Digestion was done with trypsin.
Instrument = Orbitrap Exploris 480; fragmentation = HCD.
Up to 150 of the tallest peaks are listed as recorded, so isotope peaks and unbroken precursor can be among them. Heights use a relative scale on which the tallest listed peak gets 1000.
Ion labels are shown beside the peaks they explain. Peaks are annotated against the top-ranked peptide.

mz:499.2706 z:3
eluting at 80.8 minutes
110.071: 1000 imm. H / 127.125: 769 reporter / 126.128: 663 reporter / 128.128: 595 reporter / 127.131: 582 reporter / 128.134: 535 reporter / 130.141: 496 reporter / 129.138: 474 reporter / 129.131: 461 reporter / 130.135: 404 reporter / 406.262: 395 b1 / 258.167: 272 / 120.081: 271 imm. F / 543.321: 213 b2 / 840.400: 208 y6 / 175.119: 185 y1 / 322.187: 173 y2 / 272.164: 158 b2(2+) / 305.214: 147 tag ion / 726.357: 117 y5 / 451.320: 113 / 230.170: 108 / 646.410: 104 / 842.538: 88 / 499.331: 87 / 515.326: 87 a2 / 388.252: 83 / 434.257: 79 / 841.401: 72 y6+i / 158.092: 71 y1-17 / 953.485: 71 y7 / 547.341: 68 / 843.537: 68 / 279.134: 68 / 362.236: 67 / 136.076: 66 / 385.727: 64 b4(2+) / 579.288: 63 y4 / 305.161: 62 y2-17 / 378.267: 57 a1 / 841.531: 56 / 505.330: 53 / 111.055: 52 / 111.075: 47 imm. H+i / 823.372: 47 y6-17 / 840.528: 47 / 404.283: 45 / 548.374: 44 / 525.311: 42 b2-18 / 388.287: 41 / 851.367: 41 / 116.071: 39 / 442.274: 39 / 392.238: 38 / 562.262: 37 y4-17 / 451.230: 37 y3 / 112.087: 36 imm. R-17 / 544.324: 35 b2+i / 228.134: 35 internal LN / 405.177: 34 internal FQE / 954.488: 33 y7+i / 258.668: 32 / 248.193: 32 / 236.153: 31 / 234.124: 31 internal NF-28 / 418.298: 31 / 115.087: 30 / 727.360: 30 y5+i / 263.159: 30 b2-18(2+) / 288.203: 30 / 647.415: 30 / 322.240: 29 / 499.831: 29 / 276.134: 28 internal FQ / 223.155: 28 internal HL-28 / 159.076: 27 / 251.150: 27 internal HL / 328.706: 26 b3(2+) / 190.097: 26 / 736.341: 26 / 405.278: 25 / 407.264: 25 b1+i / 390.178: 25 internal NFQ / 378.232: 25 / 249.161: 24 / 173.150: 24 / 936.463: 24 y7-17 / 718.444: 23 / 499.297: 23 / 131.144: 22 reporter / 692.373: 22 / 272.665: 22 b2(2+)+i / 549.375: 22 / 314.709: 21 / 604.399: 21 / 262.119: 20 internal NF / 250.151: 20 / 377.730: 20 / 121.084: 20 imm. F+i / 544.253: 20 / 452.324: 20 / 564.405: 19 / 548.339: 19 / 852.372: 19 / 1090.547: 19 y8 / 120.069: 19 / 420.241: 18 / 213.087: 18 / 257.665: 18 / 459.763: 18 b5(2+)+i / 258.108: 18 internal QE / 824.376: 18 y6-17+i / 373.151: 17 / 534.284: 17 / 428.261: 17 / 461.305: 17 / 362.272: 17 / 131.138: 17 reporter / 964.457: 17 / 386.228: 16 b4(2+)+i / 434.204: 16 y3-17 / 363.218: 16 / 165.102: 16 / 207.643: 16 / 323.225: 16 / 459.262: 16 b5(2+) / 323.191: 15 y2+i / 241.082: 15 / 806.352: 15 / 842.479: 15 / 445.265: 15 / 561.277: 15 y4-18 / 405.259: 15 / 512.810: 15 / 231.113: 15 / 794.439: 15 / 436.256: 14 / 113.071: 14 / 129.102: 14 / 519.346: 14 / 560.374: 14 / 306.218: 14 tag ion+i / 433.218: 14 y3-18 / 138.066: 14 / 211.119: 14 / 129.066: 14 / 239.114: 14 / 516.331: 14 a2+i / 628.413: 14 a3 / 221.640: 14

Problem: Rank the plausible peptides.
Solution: [+304.2071]-THLNFQEFR
Probability: 99%

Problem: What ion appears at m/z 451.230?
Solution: The annotation at m/z 451.230 is y3, which stands for the last 3 residues (EFR), charge 1+.

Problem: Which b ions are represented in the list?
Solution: b1, b2, b3, b4 and b5.

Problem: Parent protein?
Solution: Integrator complex subunit 1 (INTS1, Q8N201), residues 1892 to 1900.